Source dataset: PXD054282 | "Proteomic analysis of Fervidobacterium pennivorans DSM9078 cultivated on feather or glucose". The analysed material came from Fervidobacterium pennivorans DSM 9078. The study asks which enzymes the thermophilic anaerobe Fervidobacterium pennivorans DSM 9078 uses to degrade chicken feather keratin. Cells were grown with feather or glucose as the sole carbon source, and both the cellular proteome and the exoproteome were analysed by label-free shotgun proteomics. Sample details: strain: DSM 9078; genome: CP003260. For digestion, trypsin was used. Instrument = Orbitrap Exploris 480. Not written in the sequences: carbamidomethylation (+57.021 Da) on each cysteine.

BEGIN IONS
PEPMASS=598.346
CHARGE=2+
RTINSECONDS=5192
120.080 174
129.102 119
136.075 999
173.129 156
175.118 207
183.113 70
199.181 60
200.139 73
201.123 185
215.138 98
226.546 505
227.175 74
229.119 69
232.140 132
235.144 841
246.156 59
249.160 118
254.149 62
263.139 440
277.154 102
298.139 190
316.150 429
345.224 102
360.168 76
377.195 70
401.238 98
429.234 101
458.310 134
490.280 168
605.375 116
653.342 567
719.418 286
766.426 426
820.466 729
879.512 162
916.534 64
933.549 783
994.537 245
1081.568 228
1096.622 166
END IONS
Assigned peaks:
175.118 → y1+
232.140 → y2+
345.224 → y3+
458.310 → y4+
605.375 → y5+
719.418 → y6+
820.466 → y7+
933.549 → y8+
1096.622 → y9+
263.139 → b2+
235.144 → a2+
199.181 → int. LI-CO
215.138 → int. LT
227.175 → int. LI
249.160 → int. YL-CO
277.154 → int. YL
120.080 → F immonium
136.075 → Y immonium
Best match: VYLTNFLIGR [0.99]
Elemental formula: C57H90N14O14; Theoretical neutral mass: 1194.6761 Da; Intensity explained: 57%; Bond coverage: 9 of 9; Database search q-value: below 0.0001; Protein: Acyltransferase 3 domain-containing protein (Ferpe_1858, H9UEG5); Position in protein: 98-107; Observed mass: 1194.677 Da; Order not shown by the fragments: none
Looks chimeric with: LSDLLYIMAR/2 at m/z 597.83, with b2+ 201.123, y2+ 246.156, b3+ 316.150, y3+ 377.195, b4+ 429.234, y4+ 490.280, y5+ 653.342, y6+ 766.426, y7+ 879.512, y8+ 994.537, y9+ 1081.568